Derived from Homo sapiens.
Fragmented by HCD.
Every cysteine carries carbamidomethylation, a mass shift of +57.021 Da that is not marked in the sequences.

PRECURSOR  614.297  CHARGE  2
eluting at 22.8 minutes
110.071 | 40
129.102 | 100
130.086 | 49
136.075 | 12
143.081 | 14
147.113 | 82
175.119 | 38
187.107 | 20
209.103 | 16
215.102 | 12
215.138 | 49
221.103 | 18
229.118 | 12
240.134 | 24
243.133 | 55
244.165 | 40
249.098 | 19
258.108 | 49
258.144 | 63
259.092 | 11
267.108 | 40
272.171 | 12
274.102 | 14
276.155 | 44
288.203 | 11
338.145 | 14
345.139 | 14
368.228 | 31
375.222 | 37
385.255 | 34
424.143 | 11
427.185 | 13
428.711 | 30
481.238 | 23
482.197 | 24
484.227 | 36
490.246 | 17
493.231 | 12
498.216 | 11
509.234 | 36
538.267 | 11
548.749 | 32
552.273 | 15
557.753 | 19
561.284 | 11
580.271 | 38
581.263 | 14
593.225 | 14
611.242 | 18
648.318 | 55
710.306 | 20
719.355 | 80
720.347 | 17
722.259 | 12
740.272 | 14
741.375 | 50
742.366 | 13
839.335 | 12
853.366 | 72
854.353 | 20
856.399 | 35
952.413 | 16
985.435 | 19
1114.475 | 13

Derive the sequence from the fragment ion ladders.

Neutral precursor mass: 1226.579 Da, from m/z 614.297 at charge 2+.

y series, reading in from the C-terminus, initial value water plus a proton (19.018):
y1 147.113: +128.095 = K
y2 276.155: +129.042 = E
y3 375.222: +99.067 = V
y4 490.246: +115.024 = D
y5 561.284: +71.038 = A
y6 648.318: +87.034 = S
y7 719.355: +71.037 = A
From the final y ion to the whole peptide (MH+): 508.23 = a gap that this step does not resolve

Start at 1.007 (a proton) and follow the b series from the N-terminus:
b2 243.133: +242.126 = a gap (could be E + L/I, or K + N, in either order)
b4 509.234: +266.101 = a gap (could be E + H, in either order)
b5 580.271: +71.037 = A
b ion 853.366: +273.095 = a gap (could be C(+57.02) + L/I, or S + W, in either order)
Taking water and the last b ion from MH+ leaves 356.21 = a gap that this step does not resolve

Combined: <242.126><266.101>ASADVEK. These steps give only the mass of each gap.

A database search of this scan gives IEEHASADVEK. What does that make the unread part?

IE weighs 242.127, for the gap of 242.126.
EH weighs 266.102, for the gap of 266.101.
Peptide mass: 1226.578 Da (calculated).

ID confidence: 99%
Ions assigned: y1-H2O at 129.10; y1 at 147.11; y7 at 719.36; b8 at 853.37; y2-H2O at 258.14; b2 at 243.13; y6 at 648.32; a2 at 215.14; y1-NH3 at 130.09; y2 at 276.16; imm(H) at 110.07; internal-EH at 267.11; b5 at 580.27; y3 at 375.22; b4 at 509.23; y9-H2O(2+) at 484.23; y10-H2O(2+) at 548.75; y8(2+) at 428.71; a4 at 481.24; internal-DV-CO at 187.11; y10(2+) at 557.75; internal-EH-H2O at 249.10; y4 at 490.25; internal-HA at 209.10; a5 at 552.27; internal-ASAD at 345.14; internal-SAD at 274.10; internal-EHA at 338.15; b8(2+) at 427.19; internal-DV at 215.10; y9(2+) at 493.23; internal-VE at 229.12; y5 at 561.28; internal-EE at 259.09